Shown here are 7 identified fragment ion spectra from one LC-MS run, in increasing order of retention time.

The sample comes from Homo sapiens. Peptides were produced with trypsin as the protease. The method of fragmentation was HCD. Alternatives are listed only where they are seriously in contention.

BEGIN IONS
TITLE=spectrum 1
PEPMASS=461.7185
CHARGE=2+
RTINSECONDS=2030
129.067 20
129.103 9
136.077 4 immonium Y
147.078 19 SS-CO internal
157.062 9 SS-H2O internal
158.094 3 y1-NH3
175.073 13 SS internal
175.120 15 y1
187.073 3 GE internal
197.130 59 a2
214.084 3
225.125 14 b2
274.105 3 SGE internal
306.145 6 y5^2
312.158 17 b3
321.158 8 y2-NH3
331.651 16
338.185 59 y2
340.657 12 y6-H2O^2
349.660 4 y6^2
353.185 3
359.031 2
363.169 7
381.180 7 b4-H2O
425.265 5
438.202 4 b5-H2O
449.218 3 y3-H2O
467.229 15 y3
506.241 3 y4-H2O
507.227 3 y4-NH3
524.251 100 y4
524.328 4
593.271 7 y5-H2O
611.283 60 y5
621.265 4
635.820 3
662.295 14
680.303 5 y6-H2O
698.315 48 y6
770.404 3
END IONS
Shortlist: {"(-17.03)-QISSGEYR": 0.99}
Molecular formula: C39H59N11O15 | Monoisotopic mass: 921.4192 Da | Precursor neutral mass: 921.422 Da | Residues whose order the peaks leave open: Q1-I2

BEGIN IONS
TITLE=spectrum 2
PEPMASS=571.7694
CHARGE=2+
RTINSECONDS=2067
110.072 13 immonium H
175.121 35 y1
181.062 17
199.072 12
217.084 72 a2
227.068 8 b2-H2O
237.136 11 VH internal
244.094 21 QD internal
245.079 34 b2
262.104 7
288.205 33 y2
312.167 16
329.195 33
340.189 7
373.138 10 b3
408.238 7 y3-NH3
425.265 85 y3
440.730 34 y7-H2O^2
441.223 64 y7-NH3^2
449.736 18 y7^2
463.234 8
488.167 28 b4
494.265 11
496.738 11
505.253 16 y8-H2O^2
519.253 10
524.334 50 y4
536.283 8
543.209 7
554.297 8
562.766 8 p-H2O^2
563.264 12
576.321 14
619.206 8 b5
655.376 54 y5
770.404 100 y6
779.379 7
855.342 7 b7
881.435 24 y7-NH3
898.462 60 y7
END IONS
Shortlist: {"DEQDMVHIR": 0.99}
Molecular formula: C46H75N15O17S | Monoisotopic mass: 1141.5186 Da | Precursor neutral mass: 1141.524 Da | Residues whose order the peaks leave open: D1-E2

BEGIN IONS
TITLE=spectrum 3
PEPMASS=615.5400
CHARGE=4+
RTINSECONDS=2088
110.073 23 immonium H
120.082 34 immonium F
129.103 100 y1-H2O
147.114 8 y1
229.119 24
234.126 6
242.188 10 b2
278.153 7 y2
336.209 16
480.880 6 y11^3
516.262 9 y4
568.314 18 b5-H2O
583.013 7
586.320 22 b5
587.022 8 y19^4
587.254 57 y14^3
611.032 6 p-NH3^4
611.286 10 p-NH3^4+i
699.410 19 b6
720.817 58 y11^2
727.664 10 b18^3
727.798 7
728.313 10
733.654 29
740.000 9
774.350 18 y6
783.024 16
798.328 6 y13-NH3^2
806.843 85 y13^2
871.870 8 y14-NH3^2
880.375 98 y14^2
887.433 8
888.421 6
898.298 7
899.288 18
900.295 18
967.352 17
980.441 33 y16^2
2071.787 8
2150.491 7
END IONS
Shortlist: {"LKEQSIFGDHRDEEEETHMK picked at isotope +1": 0.90}
Molecular formula: C103H160N30O38S | Monoisotopic mass: 2457.1231 Da | Precursor neutral mass: 2458.131 Da (M+1 peak) | Residues whose order the peaks leave open: E3-Q4, G8-D9, H10-E14, T17-H18

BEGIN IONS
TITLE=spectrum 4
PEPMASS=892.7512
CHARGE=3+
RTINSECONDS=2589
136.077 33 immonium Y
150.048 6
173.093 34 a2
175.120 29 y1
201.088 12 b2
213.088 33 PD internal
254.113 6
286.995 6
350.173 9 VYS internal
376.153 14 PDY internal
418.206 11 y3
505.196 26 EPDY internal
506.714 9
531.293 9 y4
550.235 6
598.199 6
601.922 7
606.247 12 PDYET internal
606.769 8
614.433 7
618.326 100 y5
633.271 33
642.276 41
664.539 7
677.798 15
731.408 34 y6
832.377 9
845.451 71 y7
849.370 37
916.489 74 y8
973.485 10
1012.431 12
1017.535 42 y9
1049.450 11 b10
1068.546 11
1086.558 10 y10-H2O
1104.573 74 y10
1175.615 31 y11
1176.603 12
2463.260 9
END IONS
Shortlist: {"AEPDYETSGVYSTTASTANLSLQDR": 0.99}
Molecular formula: C112H174N30O46 | Monoisotopic mass: 2675.2198 Da | Precursor neutral mass: 2675.232 Da | Residues whose order the peaks leave open: A1-E2, P3-V10, Y11-T14, Q23-D24

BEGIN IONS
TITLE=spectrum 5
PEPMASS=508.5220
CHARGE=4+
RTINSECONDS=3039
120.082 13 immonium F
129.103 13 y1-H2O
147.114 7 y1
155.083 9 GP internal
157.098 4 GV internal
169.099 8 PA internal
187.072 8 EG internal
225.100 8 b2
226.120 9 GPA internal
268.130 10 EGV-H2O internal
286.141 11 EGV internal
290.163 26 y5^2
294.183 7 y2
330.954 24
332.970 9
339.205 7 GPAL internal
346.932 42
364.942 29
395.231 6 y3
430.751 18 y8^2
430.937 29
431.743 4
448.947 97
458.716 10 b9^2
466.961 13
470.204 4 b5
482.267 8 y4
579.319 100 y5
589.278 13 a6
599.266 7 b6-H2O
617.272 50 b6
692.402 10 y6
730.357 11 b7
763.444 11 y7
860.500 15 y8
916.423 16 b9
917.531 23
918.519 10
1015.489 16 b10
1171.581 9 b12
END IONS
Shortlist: {"SHSTGFIEGVVGPALPSTFK": 0.99}
Molecular formula: C93H143N23O28 | Monoisotopic mass: 2030.0473 Da | Precursor neutral mass: 2030.059 Da | Residues whose order the peaks leave open: S1-H2, S3-G5, E8-G9, V11-G12

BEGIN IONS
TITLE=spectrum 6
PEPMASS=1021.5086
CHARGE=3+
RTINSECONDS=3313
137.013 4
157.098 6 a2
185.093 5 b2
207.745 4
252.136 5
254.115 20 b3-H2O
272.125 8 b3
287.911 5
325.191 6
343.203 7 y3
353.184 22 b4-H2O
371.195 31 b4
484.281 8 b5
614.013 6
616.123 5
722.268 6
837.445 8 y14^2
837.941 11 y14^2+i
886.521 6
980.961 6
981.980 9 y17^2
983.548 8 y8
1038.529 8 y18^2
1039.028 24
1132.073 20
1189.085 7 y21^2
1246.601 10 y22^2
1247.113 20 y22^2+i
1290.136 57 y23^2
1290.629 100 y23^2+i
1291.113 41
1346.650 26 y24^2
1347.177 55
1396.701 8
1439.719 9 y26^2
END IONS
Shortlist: {"PSSVISDDSVLSSDSFDLLDLQENRPAR": 0.90}
Molecular formula: C129H208N36O50 | Monoisotopic mass: 3061.4840 Da | Precursor neutral mass: 3061.504 Da | Residues whose order the peaks leave open: P1-S2, D8-V10, S12-D14, S15-D20, L21-R25, P26-R28

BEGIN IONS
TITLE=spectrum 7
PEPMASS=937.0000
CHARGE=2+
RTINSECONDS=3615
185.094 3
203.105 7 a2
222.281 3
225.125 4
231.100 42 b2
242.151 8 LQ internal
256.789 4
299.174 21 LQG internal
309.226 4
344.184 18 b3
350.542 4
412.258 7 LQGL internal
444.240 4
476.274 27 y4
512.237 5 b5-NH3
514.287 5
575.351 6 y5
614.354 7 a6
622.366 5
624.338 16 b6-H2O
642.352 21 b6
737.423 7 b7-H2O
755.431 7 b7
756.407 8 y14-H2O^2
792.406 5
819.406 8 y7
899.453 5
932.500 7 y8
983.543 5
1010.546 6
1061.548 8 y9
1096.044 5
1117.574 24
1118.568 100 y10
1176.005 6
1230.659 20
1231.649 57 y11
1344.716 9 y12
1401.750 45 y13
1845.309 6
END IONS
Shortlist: {"TELQGLIGQ(+0.98)LDEVSLEK": 0.99}
Molecular formula: C81H137N19O31 | Monoisotopic mass: 1871.9728 Da | Precursor neutral mass: 1871.985 Da | Residues whose order the peaks leave open: T1-E2, D11-E12, S14-K17